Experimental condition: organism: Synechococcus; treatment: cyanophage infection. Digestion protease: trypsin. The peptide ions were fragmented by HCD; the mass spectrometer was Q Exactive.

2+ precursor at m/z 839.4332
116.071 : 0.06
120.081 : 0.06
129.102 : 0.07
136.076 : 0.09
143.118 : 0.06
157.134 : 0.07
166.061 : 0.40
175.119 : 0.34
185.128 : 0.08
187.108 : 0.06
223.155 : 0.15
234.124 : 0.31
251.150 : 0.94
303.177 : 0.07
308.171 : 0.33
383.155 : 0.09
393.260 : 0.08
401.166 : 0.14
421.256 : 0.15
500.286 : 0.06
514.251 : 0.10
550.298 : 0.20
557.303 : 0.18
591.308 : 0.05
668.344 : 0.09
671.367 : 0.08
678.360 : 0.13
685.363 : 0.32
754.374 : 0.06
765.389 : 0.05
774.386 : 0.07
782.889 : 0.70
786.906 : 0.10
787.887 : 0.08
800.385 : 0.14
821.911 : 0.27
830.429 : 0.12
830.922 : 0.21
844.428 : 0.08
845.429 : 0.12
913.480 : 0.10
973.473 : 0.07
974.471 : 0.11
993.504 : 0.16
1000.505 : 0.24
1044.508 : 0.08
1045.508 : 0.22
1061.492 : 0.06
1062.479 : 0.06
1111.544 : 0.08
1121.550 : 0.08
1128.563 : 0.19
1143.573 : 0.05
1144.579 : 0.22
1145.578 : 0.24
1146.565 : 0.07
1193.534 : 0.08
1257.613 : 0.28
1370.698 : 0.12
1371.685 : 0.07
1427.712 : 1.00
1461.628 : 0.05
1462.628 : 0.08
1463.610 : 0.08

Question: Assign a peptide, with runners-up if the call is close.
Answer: IHGLEQSLDQGPLDR
Probability: 99%

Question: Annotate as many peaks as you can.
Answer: 175.119: y1 | 500.286: y4 | 557.303: y5 | 685.363: y6 | 800.385: y7 | 913.480: y8 | 1000.505: y9 | 1128.563: y10 | 1257.613: y11 | 1370.698: y12 | 1427.712: y13 | 782.889: y14++ | 251.150: b2 | 308.171: b3 | 421.256: b4 | 550.298: b5 | 678.360: b6 | 765.389: b7 | 993.504: b9 | 1121.550: b10 | 1111.544: y10-NH3 | 1371.685: b13-NH3 | 223.155: a2 | 393.260: a4 | 830.429: parent-H2O++ | 830.922: parent-NH3++
Probably mixed in: DTTTIVAEGNEAAVGAR (2+, m/z 837.92): 303.177: y3 | 844.428: y9 | 973.473: y10 | 1044.508: y11 | 1143.573: y12